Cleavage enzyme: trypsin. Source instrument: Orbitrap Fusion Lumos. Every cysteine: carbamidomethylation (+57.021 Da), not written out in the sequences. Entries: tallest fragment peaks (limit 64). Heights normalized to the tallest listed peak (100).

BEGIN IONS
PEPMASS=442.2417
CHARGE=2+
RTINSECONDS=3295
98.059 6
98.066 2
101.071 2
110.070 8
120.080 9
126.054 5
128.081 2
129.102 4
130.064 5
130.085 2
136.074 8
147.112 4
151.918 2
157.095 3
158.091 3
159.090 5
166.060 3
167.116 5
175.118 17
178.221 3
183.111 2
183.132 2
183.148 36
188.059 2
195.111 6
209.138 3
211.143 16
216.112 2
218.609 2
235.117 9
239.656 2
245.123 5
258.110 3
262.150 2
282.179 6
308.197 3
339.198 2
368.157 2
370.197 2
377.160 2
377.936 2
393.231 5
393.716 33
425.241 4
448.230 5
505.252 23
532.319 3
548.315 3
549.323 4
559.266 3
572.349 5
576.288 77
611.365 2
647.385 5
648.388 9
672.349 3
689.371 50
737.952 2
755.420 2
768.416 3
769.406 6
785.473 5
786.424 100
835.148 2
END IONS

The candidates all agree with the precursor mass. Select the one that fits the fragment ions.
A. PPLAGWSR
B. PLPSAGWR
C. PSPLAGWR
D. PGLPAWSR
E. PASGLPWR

It's A: PPLAGWSR.

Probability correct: 99%
Explained peaks:
ion	m/z
y1-NH3	158.09
imm. W	159.09
a2	167.12
y1	175.12
int(PL-CO)	183.15
b2	195.11
int(PL)	211.14
y2-NH3	245.12
y2	262.15
int(PLA)	282.18
b3	308.20
y7^2	393.72
y3	448.23
y4	505.25
y5-NH3	559.27
y5	576.29
y6-NH3	672.35
y6	689.37
y7-H2O	768.42
y7	786.42